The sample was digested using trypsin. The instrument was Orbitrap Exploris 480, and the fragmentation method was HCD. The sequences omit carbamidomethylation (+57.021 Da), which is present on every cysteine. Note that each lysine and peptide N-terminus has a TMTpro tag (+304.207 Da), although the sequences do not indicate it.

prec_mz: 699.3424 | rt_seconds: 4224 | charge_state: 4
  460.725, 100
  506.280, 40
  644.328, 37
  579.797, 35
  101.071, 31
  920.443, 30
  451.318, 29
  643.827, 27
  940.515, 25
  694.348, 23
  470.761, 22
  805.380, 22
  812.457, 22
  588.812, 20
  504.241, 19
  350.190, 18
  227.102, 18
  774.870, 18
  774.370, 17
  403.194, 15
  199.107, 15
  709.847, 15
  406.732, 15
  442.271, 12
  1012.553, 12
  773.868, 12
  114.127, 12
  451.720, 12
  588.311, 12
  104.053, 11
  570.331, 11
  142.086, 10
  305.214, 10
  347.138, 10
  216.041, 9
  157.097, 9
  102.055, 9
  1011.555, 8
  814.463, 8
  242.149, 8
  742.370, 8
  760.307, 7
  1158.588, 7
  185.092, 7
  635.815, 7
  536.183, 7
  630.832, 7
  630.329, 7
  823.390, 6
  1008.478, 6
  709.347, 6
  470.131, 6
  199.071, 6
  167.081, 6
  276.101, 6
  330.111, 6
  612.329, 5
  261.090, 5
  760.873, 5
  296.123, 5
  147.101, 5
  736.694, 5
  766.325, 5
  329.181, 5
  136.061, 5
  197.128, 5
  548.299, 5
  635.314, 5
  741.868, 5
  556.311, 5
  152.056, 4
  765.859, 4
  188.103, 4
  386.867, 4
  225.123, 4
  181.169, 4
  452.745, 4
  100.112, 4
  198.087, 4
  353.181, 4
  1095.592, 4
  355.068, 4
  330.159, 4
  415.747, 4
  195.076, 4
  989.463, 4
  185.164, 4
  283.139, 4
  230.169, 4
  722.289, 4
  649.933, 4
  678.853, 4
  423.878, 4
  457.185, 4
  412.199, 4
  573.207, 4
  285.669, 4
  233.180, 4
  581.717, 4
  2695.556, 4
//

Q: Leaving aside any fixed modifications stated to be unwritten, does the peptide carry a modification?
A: Reportable modification: yes; oxidation on M7 and phosphorylation on Y16.

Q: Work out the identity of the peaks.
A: 451.318 = y1 +K | 694.348 = y2 +Y(ph) | 823.390 = y3 +E | 412.199 = y3²⁺ | 920.443 = y4 +P | 460.725 = y4²⁺ | 504.241 = y5²⁺ +S | 442.271 = b1 +H | 570.331 = b2 +Q | 285.669 = b2²⁺ | 350.190 = b3²⁺ +E | 812.457 = b4 +L | 406.732 = b4²⁺ | 940.515 = b5 +Q | 470.761 = b5²⁺ | 1011.555 = b6 +A | 506.280 = b6²⁺ | 1158.588 = b7 +M(ox) | 579.797 = b7²⁺ | 643.827 = b8²⁺ +Q | 709.347 = b9²⁺ +M | 773.868 = b10²⁺ +E | 805.380 = y3-H2O | 403.194 = y3-H2O²⁺ | 451.720 = y4-H2O²⁺ | 989.463 = y5-H2O | 635.314 = b8-NH3²⁺ | 157.097 = internal SP-CO | 167.081 = internal SP-H2O | 185.092 = internal SP | 199.107 = internal PE-CO | 227.102 = internal PE | 242.149 = internal LQ | 261.090 = internal ME | 276.101 = internal M(ox)Q | 329.181 = internal LQS | 347.138 = internal QAM(ox) | 470.131 = internal PEY(ph) | 536.183 = internal M(ox)QME | 101.071 = immonium Q | 102.055 = immonium E | 104.053 = immonium M | 216.041 = immonium Y(ph) | 305.214 = cleaved tag | 635.815 = b8-NH3²⁺ 13C | 644.328 = b8²⁺ 13C | 774.370 = b10²⁺ 13C | 774.870 = b10²⁺ 13C2

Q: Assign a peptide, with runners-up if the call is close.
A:
1) HQELQAM(ox)QMELQSPEY(ph)K (prob. 99%)

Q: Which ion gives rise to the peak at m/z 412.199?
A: m/z 412.199 corresponds to y3²⁺, i.e. the last 3 residues (EYK), charge 2+.

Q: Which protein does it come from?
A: ALK tyrosine kinase receptor (ALK, Q9UM73), residues 1063 to 1079.

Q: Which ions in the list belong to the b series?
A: b1, b2, b3, b4, b5, b6, b7, b8, b9 and b10.

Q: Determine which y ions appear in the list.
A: y1, y2, y3, y4 and y5.